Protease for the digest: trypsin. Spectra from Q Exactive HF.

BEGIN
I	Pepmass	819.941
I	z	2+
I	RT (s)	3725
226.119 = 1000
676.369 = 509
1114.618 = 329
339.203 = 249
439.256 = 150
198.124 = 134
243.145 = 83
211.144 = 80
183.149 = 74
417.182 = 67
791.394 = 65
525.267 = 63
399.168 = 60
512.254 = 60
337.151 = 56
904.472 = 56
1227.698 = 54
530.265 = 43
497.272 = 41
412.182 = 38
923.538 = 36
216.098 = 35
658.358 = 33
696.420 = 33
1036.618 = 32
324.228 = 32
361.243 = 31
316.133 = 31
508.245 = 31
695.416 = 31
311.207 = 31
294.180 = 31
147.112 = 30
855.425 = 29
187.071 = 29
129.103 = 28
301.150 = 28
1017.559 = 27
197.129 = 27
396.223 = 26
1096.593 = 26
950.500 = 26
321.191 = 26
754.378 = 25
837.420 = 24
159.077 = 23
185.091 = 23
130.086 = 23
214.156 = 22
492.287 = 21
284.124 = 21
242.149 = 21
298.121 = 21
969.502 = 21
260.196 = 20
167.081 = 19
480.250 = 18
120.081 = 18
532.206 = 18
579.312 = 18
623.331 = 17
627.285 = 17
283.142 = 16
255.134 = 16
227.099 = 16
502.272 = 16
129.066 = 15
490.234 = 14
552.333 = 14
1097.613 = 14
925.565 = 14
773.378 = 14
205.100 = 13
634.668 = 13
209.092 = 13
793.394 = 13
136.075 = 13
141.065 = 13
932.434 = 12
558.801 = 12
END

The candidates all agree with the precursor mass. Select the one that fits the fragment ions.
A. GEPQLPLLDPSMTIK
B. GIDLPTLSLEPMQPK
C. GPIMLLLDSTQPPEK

A = GEPQLPLLDPSMTIK. Matches (b and y ions) = 15 for A, 1 for B and 1 for C.

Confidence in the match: 99%
Assignments:
ion	m/z
y6+	676.37
y10+	1114.62
PQL internal	339.20
PLLD internal	439.26
PSMT internal	417.18
y7+	791.39
b5+	525.27
y8+	904.47
y11+	1227.70
PSMTI internal	530.27
a5+	497.27
b4+	412.18
y6-H2O+	658.36
LPL internal	324.23
y3+	361.24
PSM internal	316.13
b5-NH3+	508.25
y1+	147.11
b2+	187.07
y1-H2O+	129.10
y9+	1017.56
y10-H2O+	1096.59
a2+	159.08
y1-NH3+	130.09
y4+	492.29
b3+	284.12
PSM-H2O internal	298.12
y2+	260.20
y5+	579.31
y7-H2O+	773.38